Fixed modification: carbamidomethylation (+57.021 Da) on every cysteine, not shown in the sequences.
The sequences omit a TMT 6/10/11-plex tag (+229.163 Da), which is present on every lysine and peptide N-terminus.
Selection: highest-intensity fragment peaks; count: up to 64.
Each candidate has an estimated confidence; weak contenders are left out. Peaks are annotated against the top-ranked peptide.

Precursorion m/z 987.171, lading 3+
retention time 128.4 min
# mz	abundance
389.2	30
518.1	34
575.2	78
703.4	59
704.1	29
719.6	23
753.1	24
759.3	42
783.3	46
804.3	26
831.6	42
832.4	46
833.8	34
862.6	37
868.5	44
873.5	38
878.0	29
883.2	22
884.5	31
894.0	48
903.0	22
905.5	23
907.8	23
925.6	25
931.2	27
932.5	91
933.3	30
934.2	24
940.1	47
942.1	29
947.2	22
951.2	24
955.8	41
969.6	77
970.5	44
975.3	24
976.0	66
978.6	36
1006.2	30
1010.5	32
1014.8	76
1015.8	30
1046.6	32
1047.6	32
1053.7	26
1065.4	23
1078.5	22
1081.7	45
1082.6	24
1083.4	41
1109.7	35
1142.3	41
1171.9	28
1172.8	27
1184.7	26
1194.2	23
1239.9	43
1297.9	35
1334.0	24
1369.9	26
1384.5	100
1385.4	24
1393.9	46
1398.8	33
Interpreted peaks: y3 +TIR (389.2); y4 +E (518.1); y5 +G (575.2); y6 +Q (703.4); y7 +Q (831.6); y8 +T (932.5); y13++ (753.1); y15++ +TG (832.4); y17++ +SE (940.1); y18++ +A (975.3); b8 (1010.5); b9 +A (1081.7); b11 +SE (1297.9); b12 +T (1398.8); b16++ (894.0); b18++ +QL (1014.8); b19++ +T (1065.4); b13-H2O++ (719.6); a9 (1053.7); y8 13C (933.3); b9 13C (1082.6)
Candidate: PGSVIVDLASETGGNCQLTQQGETIR
ID confidence: good, 90%
Molecular formula: C120[13C]4H208N35[15N]O45S
Matched intensity: 37%
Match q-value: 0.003
From protein: NAD(P) transhydrogenase, mitochondrial (PAPYR_8461, B0F474)
Location: 818-843
Protein's organism: Paratrimastix pyriformis

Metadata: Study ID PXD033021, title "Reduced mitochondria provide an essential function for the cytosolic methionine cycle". organism=Paratrimastix pyriformis. Recorded for this sample: material: cells; tmt channels: differential centrifugation subcellular fractions (LOPIT). For digestion, trypsin was used. Fragmentation: CID; instrument: Orbitrap Fusion. Fragment masses are of low resolution, good to about 0.5 m/z.